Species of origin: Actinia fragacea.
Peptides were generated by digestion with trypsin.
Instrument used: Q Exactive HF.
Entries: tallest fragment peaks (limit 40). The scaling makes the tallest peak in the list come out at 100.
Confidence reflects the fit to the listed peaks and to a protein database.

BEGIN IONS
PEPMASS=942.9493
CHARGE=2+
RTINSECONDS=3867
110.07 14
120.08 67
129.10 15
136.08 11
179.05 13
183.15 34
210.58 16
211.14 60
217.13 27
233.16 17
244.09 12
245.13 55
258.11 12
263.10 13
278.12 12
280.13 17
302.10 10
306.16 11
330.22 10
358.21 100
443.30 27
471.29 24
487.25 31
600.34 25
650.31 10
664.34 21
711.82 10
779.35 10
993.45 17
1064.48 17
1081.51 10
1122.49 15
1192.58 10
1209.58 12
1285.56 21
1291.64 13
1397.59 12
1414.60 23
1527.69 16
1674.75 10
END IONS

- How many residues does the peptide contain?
  The peptide is 16 residues long.

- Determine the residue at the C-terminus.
  F (phenylalanine).

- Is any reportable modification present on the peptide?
  Negative.

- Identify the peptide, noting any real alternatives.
  LPFIEYEGDKVQDANF
Reliability: probable, 90%
Other possibilities: n/a

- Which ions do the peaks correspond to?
  120.08 = F immonium, 136.08 = Y immonium, 183.15 = a2, 211.14 = b2, 217.13 = internal PF-CO, 244.09 = internal QD, 245.13 = internal PF, 263.10 = y2-NH3, 280.13 = y2, 302.10 = internal EGD, 330.22 = a3, 358.21 = b3, 443.30 = a4, 471.29 = b4, 487.25 = internal PFIE, 600.34 = b5, 650.31 = internal PFIEY, 779.35 = internal PFIEYE, 993.45 = y9, 1064.48 = b9, 1122.49 = y10, 1192.58 = b10, 1285.56 = y11, 1291.64 = b11, 1397.59 = y12-NH3, 1414.60 = y12, 1527.69 = y13, 1674.75 = y14

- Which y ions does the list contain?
  y2, y9, y10, y11, y12, y13 and y14.